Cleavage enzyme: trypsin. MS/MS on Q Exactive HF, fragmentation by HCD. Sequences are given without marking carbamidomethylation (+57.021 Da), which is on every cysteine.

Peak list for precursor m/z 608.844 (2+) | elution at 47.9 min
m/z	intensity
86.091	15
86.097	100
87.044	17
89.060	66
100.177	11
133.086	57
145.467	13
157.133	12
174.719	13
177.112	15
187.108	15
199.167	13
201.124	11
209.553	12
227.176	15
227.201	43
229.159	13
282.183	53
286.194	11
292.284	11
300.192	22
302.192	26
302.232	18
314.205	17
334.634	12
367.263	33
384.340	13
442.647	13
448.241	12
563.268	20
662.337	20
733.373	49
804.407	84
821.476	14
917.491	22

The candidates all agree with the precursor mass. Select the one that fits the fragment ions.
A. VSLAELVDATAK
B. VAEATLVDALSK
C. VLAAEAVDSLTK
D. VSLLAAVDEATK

VSLLAAVDEATK (D).

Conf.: 0.99
Peak identities: immonium L/I at 86.10, b2 at 187.11, internal-SL at 201.12, internal-LL at 227.18, b3-18 at 282.18, b3 at 300.19, internal-SLL at 314.21, y4 at 448.24, y5 at 563.27, y6 at 662.34, y7 at 733.37, y8 at 804.41, y9 at 917.49